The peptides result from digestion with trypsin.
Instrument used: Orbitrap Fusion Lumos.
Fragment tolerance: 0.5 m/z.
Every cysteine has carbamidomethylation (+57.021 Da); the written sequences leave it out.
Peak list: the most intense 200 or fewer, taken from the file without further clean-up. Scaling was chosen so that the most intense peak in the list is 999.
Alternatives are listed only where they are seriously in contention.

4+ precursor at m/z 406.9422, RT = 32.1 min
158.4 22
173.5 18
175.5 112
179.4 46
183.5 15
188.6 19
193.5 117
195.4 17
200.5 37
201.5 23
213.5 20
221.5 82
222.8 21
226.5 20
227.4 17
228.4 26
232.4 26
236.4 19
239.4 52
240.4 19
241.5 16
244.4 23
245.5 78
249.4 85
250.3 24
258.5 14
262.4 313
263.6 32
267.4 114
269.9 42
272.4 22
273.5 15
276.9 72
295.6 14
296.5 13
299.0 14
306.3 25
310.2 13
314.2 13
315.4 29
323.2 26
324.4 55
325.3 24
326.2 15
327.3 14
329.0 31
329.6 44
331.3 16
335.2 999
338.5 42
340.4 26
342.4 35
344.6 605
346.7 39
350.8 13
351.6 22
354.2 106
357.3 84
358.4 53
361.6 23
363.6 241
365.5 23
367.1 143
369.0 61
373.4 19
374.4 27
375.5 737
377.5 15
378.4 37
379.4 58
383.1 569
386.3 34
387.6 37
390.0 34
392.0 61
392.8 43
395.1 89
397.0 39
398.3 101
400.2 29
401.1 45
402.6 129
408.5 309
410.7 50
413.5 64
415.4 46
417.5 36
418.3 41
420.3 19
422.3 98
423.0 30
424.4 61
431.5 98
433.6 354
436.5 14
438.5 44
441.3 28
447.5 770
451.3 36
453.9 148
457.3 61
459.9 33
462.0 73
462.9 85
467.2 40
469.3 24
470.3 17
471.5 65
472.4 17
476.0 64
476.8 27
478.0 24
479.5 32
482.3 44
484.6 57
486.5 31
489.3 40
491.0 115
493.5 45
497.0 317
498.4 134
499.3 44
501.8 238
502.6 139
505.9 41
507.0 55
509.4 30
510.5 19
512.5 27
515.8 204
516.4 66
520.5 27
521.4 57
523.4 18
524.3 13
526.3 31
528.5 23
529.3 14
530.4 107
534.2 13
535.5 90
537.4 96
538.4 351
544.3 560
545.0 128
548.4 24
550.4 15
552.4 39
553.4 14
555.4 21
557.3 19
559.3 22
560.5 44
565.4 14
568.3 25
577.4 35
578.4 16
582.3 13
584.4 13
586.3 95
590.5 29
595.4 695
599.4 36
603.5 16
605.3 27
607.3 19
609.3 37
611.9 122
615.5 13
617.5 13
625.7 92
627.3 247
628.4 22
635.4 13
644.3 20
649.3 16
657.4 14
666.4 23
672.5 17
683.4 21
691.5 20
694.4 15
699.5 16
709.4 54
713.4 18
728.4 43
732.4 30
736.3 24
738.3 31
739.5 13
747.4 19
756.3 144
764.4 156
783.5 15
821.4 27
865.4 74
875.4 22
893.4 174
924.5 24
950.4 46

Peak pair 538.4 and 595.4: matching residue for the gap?
The spacing comes out at 57.0. That corresponds to glycine (G), residue mass 57.0.

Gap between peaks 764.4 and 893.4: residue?
The gap is 129.0, which matches glutamate (E), residue mass 129.0.

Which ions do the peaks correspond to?
b7++ at 447.5, y5 at 595.4, b8+++ at 344.6, b6++ at 383.1, b9++ at 544.3, y4 at 538.4, y12+++ at 497.0, b8++ at 515.8, b7 at 893.4, b6 at 764.4, y11+++ at 453.9, y6++ at 367.1, parent-H2O++++ at 402.6, y7++ at 431.5, y7-H2O++ at 422.3, y9++ at 537.4, b10++ at 625.7, b9-H2O++ at 535.5, b4 at 552.4, y6 at 732.4, b4 13C at 553.4

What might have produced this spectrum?
  HEERPDEHGYISR - 99%

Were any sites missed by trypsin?
No missed sites.

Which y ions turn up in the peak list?
y4, y5, y6, y7, y9, y11 and y12.

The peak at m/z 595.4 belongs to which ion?
m/z: 595.4 | Ion: y5 | Description: the last 5 residues (GYISR), charge 1+

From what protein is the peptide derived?
Heat shock protein beta-6 (HSPB6, A0A6J0VBQ9), residues 103 to 115.